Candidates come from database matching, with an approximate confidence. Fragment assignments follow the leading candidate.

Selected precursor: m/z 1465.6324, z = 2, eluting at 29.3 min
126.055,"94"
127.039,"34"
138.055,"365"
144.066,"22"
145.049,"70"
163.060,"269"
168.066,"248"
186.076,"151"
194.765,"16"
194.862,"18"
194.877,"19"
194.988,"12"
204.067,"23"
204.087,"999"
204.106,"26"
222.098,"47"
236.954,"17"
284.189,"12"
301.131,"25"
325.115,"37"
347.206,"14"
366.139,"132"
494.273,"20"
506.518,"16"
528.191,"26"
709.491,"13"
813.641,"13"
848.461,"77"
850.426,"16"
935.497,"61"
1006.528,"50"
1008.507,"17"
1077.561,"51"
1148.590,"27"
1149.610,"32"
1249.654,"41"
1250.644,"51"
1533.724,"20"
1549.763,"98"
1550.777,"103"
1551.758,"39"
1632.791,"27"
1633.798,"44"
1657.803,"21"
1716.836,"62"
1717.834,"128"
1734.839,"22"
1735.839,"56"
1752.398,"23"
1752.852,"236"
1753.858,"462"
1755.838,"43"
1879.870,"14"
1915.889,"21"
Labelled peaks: 347.21 (y_3+ +ATR), 494.27 (y_4+ +F), 848.46 (y_8+), 935.50 (y_9+ +S), 1006.53 (y_10+ +A), 1077.56 (y_11+ +A), 1148.59 (y_12+ +A), 1249.65 (y_13+ +T), 301.13 (b_2+ +NW), 138.06 (HexNAc fragment oxonium), 144.07 (HexNAc fragment oxonium), 168.07 (HexNAc-2H2O oxonium), 186.08 (HexNAc-H2O oxonium), 204.09 (HexNAc oxonium), 366.14 (HexHexNAc oxonium), 528.19 (Hex2HexNAc oxonium), 1549.76 (Y0+), 1752.85 (Y1+), 1550.78 (Y0+ iso1), 1753.86 (Y1+ iso1)
Plausible peptides:
  N(HexNAc2Hex6)WTAAASPSAVFATR via the M+2 peak: highly likely, 90%
Mods: an N-glycan of composition HexNAc2Hex6 on N1; Chemical formula: C121H190N22O61; Calculated monoisotopic mass: 2927.2442 Da; Matched intensity: 70%; Backbone bonds with an ion: 8 of 14; Taxon: Homo sapiens; Precursor neutral mass: 2929.250 Da (M+2 peak)

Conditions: In terms of species, the sample is from Homo sapiens. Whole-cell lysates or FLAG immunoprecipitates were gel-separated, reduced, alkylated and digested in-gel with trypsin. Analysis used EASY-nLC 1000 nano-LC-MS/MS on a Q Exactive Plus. Experimental condition: strain: HEK293; material: cultured cells; genotype: expressing wild-type SELENON (FLAG-tagged); treatment: sodium selenite; dose: 1 µM; extract: whole-cell lysate, gel-separated. Proteolysis: trypsin. Fragmented using HCD.